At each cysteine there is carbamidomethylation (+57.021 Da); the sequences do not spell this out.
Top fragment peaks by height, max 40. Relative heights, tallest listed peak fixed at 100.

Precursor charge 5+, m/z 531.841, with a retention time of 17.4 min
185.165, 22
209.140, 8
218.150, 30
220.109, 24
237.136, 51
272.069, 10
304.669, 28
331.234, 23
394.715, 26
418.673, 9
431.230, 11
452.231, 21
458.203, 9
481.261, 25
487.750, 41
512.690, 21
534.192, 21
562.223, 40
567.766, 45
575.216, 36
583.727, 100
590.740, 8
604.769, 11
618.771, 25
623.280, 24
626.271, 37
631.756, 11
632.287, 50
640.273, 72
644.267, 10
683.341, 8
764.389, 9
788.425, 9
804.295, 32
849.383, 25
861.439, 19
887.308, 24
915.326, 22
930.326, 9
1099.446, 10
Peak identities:
- y2 +AK, 218.150
- y3 +L, 331.234
- y7, 788.425
- y7 2+, 394.715
- y8 2+ +D, 452.231
- y9 2+ +A, 487.750
- y10 2+ +C, 567.766
- y11 2+ +E, 632.287
- b2 +VH, 237.136
- b9 2+, 583.727
- b10 2+ +L, 640.273
- y11-H2O 2+, 623.280
- b9-NH3 2+, 575.216
- b10-NH3 2+, 631.756
- a2, 209.140
- internal ADDR, 458.203
Proposed peptide: VHK(carb)ECCHGDLLECADDRADLAK 0.35; or anything else 0.65
Measured neutral mass: 2654.169 Da

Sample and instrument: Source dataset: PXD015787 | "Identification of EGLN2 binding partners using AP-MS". This one is from Homo sapiens. The sample was digested using trypsin. Spectra from Q Exactive, fragmentation method HCD.